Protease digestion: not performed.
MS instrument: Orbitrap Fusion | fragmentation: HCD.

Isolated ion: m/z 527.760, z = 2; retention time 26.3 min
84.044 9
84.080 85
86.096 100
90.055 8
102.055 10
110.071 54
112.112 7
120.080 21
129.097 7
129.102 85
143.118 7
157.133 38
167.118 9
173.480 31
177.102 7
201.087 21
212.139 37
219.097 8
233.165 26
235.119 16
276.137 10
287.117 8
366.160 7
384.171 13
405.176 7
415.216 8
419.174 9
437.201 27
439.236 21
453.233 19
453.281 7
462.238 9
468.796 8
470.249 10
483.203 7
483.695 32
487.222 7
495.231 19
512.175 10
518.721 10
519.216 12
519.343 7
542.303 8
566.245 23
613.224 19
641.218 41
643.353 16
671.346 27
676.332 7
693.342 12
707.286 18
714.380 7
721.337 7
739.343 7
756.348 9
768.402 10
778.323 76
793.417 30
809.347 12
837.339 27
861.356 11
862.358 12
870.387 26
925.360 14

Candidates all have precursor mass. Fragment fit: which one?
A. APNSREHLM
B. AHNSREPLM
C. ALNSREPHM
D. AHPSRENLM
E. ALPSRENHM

Which one? C, ALNSREPHM.

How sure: very strong, 99%
Assigned peaks:
84.044	imm. E-18
86.096	imm. L/I
102.055	imm. E
110.071	imm. H
157.133	a2
167.118	b2-18
287.117	y2
366.160	y3-18
384.171	y3
453.233	b8^2
487.222	int(NSRE)
542.303	b5
643.353	a6
671.346	b6
756.348	y6
768.402	b7
870.387	y7